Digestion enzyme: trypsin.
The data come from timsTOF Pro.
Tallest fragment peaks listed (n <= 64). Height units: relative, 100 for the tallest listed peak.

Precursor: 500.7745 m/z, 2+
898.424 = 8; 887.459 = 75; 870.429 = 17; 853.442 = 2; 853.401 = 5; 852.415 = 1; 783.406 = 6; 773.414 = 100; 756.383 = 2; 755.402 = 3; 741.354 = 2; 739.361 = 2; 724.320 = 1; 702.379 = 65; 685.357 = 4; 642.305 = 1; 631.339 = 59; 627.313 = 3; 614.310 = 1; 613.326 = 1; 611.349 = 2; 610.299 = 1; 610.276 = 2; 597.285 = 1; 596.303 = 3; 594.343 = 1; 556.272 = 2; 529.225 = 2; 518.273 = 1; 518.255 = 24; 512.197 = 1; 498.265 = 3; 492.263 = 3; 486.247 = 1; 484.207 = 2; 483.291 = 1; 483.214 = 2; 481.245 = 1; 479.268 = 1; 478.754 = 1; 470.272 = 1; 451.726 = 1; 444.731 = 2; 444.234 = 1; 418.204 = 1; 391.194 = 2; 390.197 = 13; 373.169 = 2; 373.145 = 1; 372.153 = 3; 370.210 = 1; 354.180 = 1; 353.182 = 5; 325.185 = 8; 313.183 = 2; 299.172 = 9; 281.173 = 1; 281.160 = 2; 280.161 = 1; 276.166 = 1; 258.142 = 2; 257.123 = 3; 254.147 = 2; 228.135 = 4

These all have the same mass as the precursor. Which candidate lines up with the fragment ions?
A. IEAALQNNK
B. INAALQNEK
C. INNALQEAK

Chosen: B (INAALQNEK). Matched b and y fragment ions: 2 for A, 12 for B and 5 for C.

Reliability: high, 99%
Ions assigned: 390.197 (y3), 518.255 (y4), 631.339 (y5), 702.379 (y6), 773.414 (y7), 887.459 (y8), 444.234 (y8++), 228.135 (b2), 299.172 (b3), 370.210 (b4), 483.291 (b5), 611.349 (b6), 258.142 (y2-H2O), 373.169 (y3-NH3), 613.326 (y5-H2O), 614.310 (y5-NH3), 685.357 (y6-NH3), 755.402 (y7-H2O), 756.383 (y7-NH3), 870.429 (y8-NH3), 281.160 (b3-H2O), 353.182 (b4-NH3), 492.263 (prec-NH3++), 257.123 (internal NAA), 372.153 (internal QNE)